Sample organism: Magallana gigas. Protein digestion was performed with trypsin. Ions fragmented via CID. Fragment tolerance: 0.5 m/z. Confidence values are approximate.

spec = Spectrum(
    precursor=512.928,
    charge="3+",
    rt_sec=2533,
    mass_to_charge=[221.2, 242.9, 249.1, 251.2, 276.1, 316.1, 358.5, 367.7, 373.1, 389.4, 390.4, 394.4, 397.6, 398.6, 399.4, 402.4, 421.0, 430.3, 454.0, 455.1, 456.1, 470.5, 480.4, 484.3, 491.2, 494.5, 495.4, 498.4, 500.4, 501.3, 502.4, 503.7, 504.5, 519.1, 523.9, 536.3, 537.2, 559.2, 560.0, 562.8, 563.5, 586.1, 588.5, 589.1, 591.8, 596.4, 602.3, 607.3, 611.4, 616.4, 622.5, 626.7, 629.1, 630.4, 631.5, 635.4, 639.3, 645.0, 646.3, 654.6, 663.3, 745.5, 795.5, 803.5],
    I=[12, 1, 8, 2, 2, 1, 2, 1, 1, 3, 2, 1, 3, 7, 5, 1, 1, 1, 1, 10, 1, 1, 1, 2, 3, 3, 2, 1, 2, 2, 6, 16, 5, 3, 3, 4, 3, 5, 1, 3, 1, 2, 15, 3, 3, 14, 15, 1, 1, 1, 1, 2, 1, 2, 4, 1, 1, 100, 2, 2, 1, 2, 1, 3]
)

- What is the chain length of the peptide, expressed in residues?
  13 residues in total.

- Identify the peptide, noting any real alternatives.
  TFLESRPAVMEEK - firm, 99%

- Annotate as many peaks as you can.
  y2 276.1 | y4 536.3 | y7 803.5 | y9²⁺ 523.9 | y10²⁺ 588.5 | y11²⁺ 645.0 | b2 249.1 | b4 491.2 | b11²⁺ 631.5 | a2 221.2